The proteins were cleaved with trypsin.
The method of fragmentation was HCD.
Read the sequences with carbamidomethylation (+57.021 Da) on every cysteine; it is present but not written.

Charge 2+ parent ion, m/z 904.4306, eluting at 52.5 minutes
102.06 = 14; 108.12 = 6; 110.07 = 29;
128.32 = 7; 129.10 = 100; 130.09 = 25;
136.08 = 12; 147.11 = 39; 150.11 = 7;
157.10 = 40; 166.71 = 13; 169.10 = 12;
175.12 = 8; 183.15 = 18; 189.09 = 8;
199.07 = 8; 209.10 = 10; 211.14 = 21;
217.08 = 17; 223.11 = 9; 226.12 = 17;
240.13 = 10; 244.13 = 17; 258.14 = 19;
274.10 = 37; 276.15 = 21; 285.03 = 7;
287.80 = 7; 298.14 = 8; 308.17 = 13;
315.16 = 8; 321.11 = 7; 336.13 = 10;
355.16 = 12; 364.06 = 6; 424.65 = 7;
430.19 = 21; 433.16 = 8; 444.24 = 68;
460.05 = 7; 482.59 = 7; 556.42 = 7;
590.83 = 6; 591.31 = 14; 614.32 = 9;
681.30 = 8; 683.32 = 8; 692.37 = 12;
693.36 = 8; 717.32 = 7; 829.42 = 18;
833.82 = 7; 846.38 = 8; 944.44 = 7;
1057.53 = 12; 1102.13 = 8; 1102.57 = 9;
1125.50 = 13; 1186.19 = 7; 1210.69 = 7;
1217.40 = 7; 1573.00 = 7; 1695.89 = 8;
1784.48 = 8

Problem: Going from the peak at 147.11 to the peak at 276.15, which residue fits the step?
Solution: The residue mass of glutamate (E) is 129.04, which matches the gap of 129.04.

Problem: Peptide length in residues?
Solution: Peptide length = 16 residues.

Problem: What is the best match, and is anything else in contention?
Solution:
#1 (+43.01)-LSEGASYLDHTFPAEK - 0.99

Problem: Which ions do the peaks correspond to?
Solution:
102.06,imm E
110.07,imm H
129.10,a1
130.09,y1-NH3
136.08,imm Y
147.11,y1
157.10,b1
169.10,internal PA
189.09,internal SE-CO
199.07,internal SE-H2O
217.08,internal SE
226.12,b2-H2O
244.13,b2
258.14,y2-H2O
274.10,internal SEG
276.15,y2
298.14,internal PAE
355.16,b3-H2O
430.19,b4
444.24,y4
591.31,y5
692.37,y6
829.42,y7
944.44,y8
1057.53,y9

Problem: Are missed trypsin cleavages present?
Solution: Zero missed sites.